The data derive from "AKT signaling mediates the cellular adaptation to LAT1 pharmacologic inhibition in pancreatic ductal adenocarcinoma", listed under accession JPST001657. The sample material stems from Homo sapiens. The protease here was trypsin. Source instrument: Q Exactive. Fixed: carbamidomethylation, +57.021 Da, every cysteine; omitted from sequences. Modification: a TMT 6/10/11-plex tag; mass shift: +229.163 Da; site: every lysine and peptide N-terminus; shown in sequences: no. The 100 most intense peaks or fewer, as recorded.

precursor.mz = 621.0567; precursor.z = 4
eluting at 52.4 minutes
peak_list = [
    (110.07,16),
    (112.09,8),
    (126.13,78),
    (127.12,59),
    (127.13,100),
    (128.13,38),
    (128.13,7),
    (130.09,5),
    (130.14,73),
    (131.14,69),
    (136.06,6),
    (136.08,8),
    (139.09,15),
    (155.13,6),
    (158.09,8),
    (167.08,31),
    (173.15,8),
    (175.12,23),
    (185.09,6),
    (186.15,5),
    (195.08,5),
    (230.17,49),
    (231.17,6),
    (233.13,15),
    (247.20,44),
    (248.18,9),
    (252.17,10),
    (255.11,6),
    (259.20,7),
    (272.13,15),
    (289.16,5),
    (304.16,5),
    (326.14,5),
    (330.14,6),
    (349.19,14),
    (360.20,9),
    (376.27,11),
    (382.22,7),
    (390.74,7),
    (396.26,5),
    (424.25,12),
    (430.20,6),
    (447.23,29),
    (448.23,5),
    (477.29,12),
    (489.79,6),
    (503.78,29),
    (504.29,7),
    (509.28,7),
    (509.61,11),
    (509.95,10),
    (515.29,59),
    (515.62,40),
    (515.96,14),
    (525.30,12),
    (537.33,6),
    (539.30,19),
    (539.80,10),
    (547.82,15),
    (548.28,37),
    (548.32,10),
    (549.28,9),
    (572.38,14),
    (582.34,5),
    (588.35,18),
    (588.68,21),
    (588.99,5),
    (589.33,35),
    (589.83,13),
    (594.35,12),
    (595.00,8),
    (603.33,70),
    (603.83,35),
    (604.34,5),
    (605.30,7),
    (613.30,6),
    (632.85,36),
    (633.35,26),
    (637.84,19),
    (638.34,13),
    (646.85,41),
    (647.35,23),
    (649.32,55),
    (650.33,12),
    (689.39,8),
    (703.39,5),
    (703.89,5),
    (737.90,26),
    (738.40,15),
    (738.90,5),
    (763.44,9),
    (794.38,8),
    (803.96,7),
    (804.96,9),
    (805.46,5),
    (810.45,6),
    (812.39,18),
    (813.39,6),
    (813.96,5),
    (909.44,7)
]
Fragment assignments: 175.12 y1 +R, 289.16 y2 +N, 360.20 y3 +A, 447.23 y4 +S, 548.28 y5 +T, 649.32 y6 +T, 812.39 y7 +Y, 909.44 y8 +P, 424.25 b2 +GH, 537.33 b3 +L, 390.74 b5^2 +SR, 503.78 b7^2 +PE, 539.30 b8^2 +A, 603.33 b9^2 +Q, 646.85 b10^2 +S, 703.39 b11^2 +L, 158.09 y1-NH3, 272.13 y2-NH3, 430.20 y4-NH3, 794.38 y7-H2O, 763.44 b5-NH3, 382.22 b5-NH3^2, 637.84 b10-H2O^2, 737.90 b12-H3PO4^2, 259.20 a1, 396.26 a2, 110.07 imm H, 112.09 imm R-NH3, 136.08 imm Y, 230.17 intact tag, 126.13 tag reporter, 127.12 tag reporter, 127.13 tag reporter, 128.13 tag reporter, 128.13 tag reporter, 130.14 tag reporter, 131.14 tag reporter, 231.17 intact tag+i, 448.23 y4+i, 504.29 b7^2+i, 539.80 b8^2+i, 549.28 y5+i, 603.83 b9^2+i, 604.34 b9^2+2i, 638.34 b10-H2O^2+i, 647.35 b10^2+i, 650.33 y6+i, 703.89 b11^2+i, 738.40 b12-H3PO4^2+i, 738.90 b12-H3PO4^2+2i, 813.39 y7+i
Sequence: GHLSRPEAQSLS[+79.9663]PYTTSANR - 95%
PTMs: phosphorylation on S12
Calculated mass: 2480.2012 Da
Precursor mass error: -1.4 ppm
Matched intensity: 64%
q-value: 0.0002
Protein: Metastasis-associated protein MTA2 (MTA2, O94776)
Residues: 424-443
Measured neutral mass: 2480.198 Da
Order taken from the database: G1-H2, S4-R5, P6-E7